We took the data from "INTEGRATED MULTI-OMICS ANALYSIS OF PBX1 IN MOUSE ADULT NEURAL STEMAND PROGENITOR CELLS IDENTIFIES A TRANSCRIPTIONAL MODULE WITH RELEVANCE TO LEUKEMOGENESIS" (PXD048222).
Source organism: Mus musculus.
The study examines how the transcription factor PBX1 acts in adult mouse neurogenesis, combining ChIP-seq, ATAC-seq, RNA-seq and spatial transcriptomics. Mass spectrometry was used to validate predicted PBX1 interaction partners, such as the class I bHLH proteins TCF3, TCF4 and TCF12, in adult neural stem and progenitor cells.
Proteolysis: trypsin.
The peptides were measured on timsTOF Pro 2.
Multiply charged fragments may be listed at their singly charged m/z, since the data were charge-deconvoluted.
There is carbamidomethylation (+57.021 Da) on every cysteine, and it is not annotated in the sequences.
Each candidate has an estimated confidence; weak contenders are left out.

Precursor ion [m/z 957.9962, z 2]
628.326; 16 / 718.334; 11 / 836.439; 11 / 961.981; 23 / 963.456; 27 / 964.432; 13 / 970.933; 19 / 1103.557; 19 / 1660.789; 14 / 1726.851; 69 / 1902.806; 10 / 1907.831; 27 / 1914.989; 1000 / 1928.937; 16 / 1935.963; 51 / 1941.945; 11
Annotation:
y9 1103.557
b7 628.326
parent 1914.989
Sequence: SPGTATLALSQQQSLQER [toss-up]
Neutral mass: 1913.978 Da